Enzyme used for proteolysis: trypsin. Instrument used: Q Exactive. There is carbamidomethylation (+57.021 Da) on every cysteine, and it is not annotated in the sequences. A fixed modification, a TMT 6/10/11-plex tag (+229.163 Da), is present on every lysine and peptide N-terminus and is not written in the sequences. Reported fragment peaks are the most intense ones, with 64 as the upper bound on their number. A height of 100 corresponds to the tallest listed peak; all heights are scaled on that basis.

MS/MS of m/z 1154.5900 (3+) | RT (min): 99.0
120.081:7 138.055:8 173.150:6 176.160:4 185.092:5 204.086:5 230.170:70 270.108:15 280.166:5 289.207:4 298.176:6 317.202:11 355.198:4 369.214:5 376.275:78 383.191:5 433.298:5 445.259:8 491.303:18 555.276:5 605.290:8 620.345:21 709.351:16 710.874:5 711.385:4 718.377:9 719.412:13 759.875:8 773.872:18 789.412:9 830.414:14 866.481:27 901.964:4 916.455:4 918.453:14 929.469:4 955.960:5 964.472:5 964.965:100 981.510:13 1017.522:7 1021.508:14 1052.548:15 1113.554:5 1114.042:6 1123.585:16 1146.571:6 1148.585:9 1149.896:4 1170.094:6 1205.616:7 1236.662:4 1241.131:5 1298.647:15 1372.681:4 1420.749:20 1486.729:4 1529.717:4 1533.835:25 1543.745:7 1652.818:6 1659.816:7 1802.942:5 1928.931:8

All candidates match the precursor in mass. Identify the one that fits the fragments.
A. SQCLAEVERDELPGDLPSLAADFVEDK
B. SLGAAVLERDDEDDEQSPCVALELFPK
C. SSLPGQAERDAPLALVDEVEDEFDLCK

Candidate A. In terms of matched b and y ions, the counts are 36 for A, 3 for B and 4 for C.

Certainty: secure, 99%
What each peak is:
m/z 964.965: b15^2
m/z 376.275: y1
m/z 230.170: whole tag
m/z 866.481: y5
m/z 1533.835: y12
m/z 620.345: y3
m/z 1420.749: y11
m/z 491.303: y2
m/z 773.872: b11^2
m/z 709.351: b10^2
m/z 1123.585: y8
m/z 1298.647: b22^2
m/z 1052.548: y7
m/z 270.108: PGD internal
m/z 830.414: b12^2
m/z 1021.508: b16^2
m/z 918.453: b6
m/z 981.510: y6
m/z 719.412: y4
m/z 317.202: b1
m/z 1148.585: p-H2O^3
m/z 718.377: b4
m/z 789.412: b5
m/z 1928.931: b15
m/z 605.290: b3
m/z 445.259: b2
m/z 1543.745: b26^2
m/z 120.081: immonium F
m/z 1659.816: b12
m/z 1205.616: b20^2
m/z 1017.522: b7
m/z 298.176: LPS internal
m/z 1146.571: b8
m/z 1170.094: b19^2
m/z 964.472: y6-NH3
m/z 710.874: y11^2
m/z 1113.554: b18^2
m/z 185.092: PS internal
m/z 369.214: PSLA internal
m/z 555.276: PSLAAD internal
m/z 1241.131: b21^2
m/z 280.166: LPS-H2O internal
m/z 1802.942: y15
m/z 383.191: LPGD internal
m/z 955.960: b15-H2O^2
m/z 1372.681: y23^2
m/z 901.964: y15^2
m/z 289.207: a1
m/z 1236.662: y9
m/z 1529.717: b11-NH3